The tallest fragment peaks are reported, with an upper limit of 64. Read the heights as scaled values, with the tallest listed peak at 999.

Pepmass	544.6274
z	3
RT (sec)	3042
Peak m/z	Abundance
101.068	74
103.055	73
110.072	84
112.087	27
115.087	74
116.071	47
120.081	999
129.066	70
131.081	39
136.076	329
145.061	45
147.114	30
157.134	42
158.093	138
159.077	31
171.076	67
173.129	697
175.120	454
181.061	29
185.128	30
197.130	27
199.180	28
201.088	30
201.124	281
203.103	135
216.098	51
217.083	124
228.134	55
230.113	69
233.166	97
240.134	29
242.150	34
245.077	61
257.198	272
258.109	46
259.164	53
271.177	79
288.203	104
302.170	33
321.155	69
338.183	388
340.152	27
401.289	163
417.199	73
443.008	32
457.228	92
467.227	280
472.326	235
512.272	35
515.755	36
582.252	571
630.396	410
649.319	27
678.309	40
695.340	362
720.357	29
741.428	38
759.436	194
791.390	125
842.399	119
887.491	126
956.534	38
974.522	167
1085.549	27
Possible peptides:
1) TVTDLQSGAESAALLR (prob. 99%)
Mods: none; Backbone bonds with an ion: 11 of 15; Source protein: Ribokinase (rbsK, A0A0B7GQJ8); Residues whose order the peaks leave open: T1-V2, L5-Q6, G8-A9, S11-A12
Peak labels:
- y1, 175.120
- y2, 288.203
- y3, 401.289
- y4, 472.326
- y6, 630.396
- y7, 759.436
- y9, 887.491
- y10, 974.522
- b2, 201.124
- b3, 302.170
- b4, 417.199
- y1-17, 158.093
- y2-17, 271.177
- y7-18, 741.428
- y11-17, 1085.549
- b5-18, 512.272
- a2, 173.129
- internal SGA, 216.098
- internal SAA, 230.113
- internal GAE, 258.109
- immonium R-17, 112.087
Likely also present: YKEIDAAFIDEYR/3 at m/z 544.94, with y2 338.183, y3 467.227, y4 582.252, b5 649.319, y5 695.340, b6 720.357, b7 791.390

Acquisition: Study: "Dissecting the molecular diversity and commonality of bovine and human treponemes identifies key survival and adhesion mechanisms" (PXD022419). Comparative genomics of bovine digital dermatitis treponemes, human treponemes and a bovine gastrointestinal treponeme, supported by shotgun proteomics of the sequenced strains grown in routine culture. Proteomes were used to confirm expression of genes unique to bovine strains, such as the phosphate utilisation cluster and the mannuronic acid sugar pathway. Sample details: material: cell pellet. Digestion protease: trypsin. Spectrometer: Q Exactive.